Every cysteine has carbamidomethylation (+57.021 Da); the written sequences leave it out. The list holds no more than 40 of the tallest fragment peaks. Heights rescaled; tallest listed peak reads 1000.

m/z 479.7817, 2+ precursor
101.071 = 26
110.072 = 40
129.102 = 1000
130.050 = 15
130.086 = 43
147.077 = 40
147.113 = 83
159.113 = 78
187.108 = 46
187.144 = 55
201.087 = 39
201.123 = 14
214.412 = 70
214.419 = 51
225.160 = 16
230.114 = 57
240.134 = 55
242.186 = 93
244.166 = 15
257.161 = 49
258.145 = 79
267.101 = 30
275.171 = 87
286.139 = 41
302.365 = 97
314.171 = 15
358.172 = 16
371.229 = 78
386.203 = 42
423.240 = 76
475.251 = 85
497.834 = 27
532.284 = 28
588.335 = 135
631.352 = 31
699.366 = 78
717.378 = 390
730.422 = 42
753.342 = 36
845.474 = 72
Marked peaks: [(147.11, "y1"), (275.17, "y2"), (475.25, "y4"), (588.34, "y5"), (717.38, "y6"), (845.47, "y7"), (423.24, "y7^2+"), (242.19, "b2"), (371.23, "b3"), (129.10, "y1-18"), (130.09, "y1-17"), (257.16, "y2-18"), (258.15, "y2-17"), (386.20, "y3-18"), (699.37, "y6-18"), (225.16, "b2-17"), (201.09, "int(AE)"), (314.17, "int(ELA)"), (101.07, "Imm-Q")]
Ranking:
1. LKELAEQK	99%
Mods: none | Formula: C42H75N11O14 | Monoisotopic mass: 957.5495 Da | Mass error: -0.7 ppm | Bond coverage: 6 of 7 | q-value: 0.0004

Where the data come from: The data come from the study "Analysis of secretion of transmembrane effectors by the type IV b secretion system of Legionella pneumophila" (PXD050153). Sampled organism(s): Legionella pneumophila. Digestion of the proteins employed trypsin. The fragmentation method was HCD, and the measurements were made on Q Exactive.